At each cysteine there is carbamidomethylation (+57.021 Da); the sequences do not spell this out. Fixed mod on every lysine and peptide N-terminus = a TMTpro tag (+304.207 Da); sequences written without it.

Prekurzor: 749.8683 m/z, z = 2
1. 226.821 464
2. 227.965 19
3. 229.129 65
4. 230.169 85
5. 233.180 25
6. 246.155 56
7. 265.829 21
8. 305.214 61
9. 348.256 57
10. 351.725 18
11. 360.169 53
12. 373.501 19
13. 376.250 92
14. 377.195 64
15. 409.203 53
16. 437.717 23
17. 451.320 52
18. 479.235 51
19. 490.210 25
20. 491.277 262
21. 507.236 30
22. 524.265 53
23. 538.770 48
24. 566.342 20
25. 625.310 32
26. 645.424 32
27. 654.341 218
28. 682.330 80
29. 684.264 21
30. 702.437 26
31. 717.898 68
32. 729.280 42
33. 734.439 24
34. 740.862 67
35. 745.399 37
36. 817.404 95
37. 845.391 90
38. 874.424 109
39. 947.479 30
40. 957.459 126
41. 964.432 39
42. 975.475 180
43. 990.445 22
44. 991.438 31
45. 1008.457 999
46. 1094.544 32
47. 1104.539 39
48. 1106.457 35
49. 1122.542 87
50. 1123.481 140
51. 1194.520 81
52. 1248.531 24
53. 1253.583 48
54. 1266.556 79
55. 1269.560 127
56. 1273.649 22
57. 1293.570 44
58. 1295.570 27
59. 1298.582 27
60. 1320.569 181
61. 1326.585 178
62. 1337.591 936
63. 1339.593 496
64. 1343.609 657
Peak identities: 246.155 (y2 +AR), 377.195 (y3 +M), 524.265 (y4 +F), 625.310 (y5 +T), 682.330 (y6 +G), 845.391 (y7 +Y), 1008.457 (y8 +Y), 1123.481 (y9 +D), 376.250 (b1 +A), 491.277 (b2 +D), 654.341 (b3 +Y), 817.404 (b4 +Y), 874.424 (b5 +G), 975.475 (b6 +T), 1122.542 (b7 +F), 1253.583 (b8 +M), 229.129 (y2-NH3), 360.169 (y3-NH3), 507.236 (y4-NH3), 990.445 (y8-H2O), 991.438 (y8-NH3), 1106.457 (y9-NH3), 957.459 (b6-H2O), 1104.539 (b7-H2O), 348.256 (a1), 947.479 (a6), 1094.544 (a7), 740.862 (precursor-H2O^2+), 305.214 (cleaved tag)
Top candidate: ADYYGTFMAR
Confidence: 99%
Other candidates: none found
Chemical formula: C62[13C]7H100N14[15N]2O19S; Share of listed intensity explained: 44%; Backbone bonds with an ion: 8 of 9; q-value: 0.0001; Protein: Phospholipase D family protein (Bd1516, Q6MMV7); Protein positions: 377-386; Precursor neutral mass: 1497.722 Da; Order not shown by the fragments: A9-R10

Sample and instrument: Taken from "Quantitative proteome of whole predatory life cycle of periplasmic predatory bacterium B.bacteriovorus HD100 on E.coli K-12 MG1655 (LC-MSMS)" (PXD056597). Taxon: Bdellovibrio bacteriovorus HD100. Sample conditions: strain: HD100 and K-12 MG1655; material: cell pellet; genotype: wild type; medium: Ca/HEPES buffer. Peptides were produced with trypsin as the protease. The data come from Orbitrap Fusion Lumos.